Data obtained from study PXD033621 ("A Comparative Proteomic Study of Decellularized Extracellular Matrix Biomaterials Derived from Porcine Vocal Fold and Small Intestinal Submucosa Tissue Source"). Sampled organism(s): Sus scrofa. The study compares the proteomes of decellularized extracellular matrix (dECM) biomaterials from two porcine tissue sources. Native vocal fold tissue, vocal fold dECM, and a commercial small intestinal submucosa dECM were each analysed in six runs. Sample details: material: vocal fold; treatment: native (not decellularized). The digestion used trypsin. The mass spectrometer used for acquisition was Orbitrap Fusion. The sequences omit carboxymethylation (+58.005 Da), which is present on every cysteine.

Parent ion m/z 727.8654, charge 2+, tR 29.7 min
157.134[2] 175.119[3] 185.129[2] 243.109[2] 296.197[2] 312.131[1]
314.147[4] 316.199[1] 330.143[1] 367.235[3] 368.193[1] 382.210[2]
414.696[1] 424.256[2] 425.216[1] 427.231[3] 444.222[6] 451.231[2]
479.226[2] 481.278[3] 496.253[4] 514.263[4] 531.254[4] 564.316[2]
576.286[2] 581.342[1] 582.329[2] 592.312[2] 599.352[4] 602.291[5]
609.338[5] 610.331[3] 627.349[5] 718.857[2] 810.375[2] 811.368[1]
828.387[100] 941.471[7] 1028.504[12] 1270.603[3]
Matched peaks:
175.119	y1
444.222	y4
531.254	y5
602.291	y6
828.387	y8
414.696	y8^2
941.471	y9
1028.504	y10
1270.603	y13
185.129	b2
427.231	b5
514.263	b6
627.349	b7
330.143	y3-NH3
810.375	y8-H2O
811.368	y8-NH3
496.253	b6-H2O
609.338	b7-H2O
157.134	a2
599.352	a7
718.857	precursor-H2O^2
243.109	int GGQ
314.147	int AGGQ
Assignment: LAGGQSIPEASPGDR (confidence 0.99)
Chemical formula: C60H99N19O23; Precursor mass error: +0.1 ppm; Cleavages seen: 8 of 14; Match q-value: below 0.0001; Measured neutral mass: 1453.716 Da; Order not fixed by the main ion series: L1-A2, G3-Q5, P8-E9, P12-D14